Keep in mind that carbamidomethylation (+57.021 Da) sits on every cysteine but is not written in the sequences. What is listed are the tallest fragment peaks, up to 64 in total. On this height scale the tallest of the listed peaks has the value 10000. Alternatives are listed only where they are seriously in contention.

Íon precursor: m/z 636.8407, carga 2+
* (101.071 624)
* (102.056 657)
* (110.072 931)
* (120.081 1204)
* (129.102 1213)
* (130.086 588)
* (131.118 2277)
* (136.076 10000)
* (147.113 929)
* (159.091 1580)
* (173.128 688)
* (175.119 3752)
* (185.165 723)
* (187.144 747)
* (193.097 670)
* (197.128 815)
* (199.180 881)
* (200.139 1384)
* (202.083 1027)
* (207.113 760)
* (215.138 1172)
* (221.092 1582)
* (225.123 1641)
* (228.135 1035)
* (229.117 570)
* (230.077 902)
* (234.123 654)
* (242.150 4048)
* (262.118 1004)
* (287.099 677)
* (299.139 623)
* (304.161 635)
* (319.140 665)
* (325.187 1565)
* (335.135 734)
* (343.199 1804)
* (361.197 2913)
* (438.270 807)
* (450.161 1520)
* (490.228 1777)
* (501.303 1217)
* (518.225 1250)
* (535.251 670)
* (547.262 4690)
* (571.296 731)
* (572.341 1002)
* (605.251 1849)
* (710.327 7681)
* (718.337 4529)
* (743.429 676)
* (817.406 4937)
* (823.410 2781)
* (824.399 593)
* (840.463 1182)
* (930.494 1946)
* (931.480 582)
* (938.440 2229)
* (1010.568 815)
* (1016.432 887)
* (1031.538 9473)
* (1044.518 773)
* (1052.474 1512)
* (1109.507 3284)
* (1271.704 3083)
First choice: LQTLVLDEADR - 99%
Modifications: none | Chemical formula: C54H93N15O20 | Calculated monoisotopic mass: 1271.6721 Da | Intensity explained: 35% | Backbone bonds with an ion: 7 of 10 | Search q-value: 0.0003 | From protein: ATP-dependent RNA helicase (SMACR_00881, A0A8S8ZN63) | Residues: 235-245 | Species: Sordaria macrospora | Stretches of unproven order: L1-Q2, E8-D10
Annotation: 1031.538 = y9, 817.406 = y7, 718.337 = y6, 242.150 = b2, 175.119 = y1, 930.494 = y8, 605.251 = y5, 343.199 = b3, 490.228 = y4, 225.123 = b2-NH3, 325.187 = b3-H2O, 438.270 = b4-H2O, 571.296 = y10-H2O++, 102.056 = imm E, 101.071 = imm Q

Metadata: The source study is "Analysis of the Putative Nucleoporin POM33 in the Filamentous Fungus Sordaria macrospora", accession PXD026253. Source organism: Sordaria macrospora. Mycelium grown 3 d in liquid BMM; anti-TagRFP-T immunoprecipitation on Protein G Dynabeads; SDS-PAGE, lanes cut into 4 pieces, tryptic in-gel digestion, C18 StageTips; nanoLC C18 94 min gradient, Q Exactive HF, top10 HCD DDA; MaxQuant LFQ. Experimental condition: material: mycelium; medium: biomalt maize medium (BMM), liquid; time: 3 days growth; extract: anti-TagRFP-T pulldown, in-gel tryptic digest. The peptides come from proteins digested with trypsin. Data were collected on Q Exactive HF. Fragment peaks have been charge-reduced to 1+ wherever their charge could be determined.